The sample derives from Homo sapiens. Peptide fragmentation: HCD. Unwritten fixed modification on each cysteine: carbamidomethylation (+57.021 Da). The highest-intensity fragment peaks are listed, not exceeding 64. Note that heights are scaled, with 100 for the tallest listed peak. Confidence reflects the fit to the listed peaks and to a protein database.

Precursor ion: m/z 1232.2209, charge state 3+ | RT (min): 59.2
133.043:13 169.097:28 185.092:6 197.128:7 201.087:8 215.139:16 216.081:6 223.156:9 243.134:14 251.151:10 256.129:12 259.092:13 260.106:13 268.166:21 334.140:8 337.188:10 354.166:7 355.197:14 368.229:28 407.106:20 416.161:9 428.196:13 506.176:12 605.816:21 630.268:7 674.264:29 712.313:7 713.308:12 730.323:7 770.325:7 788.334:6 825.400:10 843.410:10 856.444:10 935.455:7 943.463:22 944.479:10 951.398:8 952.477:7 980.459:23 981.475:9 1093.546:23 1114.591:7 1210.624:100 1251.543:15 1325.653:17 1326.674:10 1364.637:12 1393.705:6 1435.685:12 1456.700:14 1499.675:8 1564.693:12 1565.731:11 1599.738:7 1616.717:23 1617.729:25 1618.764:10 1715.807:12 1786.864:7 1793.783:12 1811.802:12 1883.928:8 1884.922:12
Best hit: ELEEETGYKGDIAECSPAVCMDPGLSNCTIHIV - 0.99
PTMs: only the fixed ones | Formula: C154H244N40O57S4 | Monoisotopic mass: 3693.6307 Da | Intensity explained: 73% | Protein: ADP-sugar pyrophosphatase (NUDT5, Q9UKK9) | Location: 112-144 | Protein's organism: Homo sapiens | Precursor neutral mass: 3693.641 Da | Stretches of unproven order: E1-L2, T6-G7, K9-D11, C15-P17, P23-L25, N27-I30, H31-V33
Matched peaks: y3 = 368.229 | y7 = 856.444 | y8 = 943.463 | y11 = 1210.624 | y11++ = 605.816 | y12 = 1325.653 | y13 = 1456.700 | y14 = 1616.717 | y15 = 1715.807 | y16 = 1786.864 | b2 = 243.134 | b5 = 630.268 | b7 = 788.334 | b8 = 951.398 | b11 = 1251.543 | b12 = 1364.637 | b13 = 1435.685 | b14 = 1564.693 | b3-H2O = 354.166 | b6-H2O = 713.308 | b7-H2O = 770.325 | b16-H2O = 1793.783 | a2 = 215.139 | internal PA = 169.097 | internal SP = 185.092 | internal AE = 201.087 | internal IH-CO = 223.156 | internal IH = 251.151 | internal SPA = 256.129 | internal EE = 259.092 | internal VC = 260.106 | internal PAV = 268.166 | internal SPAV = 355.197 | internal CMD = 407.106 | internal CSPA = 416.161 | internal PAVC = 428.196 | internal VCMD = 506.176 | internal PAVCMD = 674.264 | immonium C(cam) = 133.043 | y14 isotope = 1617.729